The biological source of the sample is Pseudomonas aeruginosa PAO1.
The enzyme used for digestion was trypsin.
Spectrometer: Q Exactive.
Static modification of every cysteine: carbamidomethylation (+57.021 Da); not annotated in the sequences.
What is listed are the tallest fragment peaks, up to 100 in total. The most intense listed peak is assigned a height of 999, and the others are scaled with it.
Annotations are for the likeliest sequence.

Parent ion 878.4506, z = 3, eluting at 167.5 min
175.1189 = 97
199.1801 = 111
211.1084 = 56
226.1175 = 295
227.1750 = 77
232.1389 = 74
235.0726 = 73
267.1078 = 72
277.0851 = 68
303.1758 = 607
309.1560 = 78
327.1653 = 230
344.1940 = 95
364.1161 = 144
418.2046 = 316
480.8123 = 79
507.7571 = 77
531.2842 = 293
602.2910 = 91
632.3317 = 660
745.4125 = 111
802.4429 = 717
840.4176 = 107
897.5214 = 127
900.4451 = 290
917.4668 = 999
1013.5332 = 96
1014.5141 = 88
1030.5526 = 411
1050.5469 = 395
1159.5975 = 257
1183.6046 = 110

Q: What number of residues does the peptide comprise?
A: 25 amino acid residues.

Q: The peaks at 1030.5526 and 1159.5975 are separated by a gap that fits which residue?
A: The match is glutamate (E): gap 129.0449, residue mass 129.0426.

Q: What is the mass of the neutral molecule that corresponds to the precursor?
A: 2632.330 Da, the result of (m/z minus 1.00728) times 3.

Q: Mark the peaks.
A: {"y1": 175.1189, "a2": 199.1801, "int. PQ": 226.1175, "b2": 227.1750, "y2": 232.1389, "int. SM(ox)": 235.0726, "int. M(ox)E": 277.0851, "y3": 303.1758, "int. PQT-H2O": 309.1560, "int. PQT": 327.1653, "int. SM(ox)E": 364.1161, "y4": 418.2046, "y5": 531.2842, "int. PQTFQ": 602.2910, "y6": 632.3317, "y7": 745.4125, "y8": 802.4429, "y9-NH3": 900.4451, "y9": 917.4668, "b10": 1013.5332, "y10": 1030.5526, "y11": 1159.5975}

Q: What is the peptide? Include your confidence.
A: {"LLPQTFQGGALNSM(ox)EIDGLTLDAGR": "highly likely, 90%"}

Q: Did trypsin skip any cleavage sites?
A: No, none.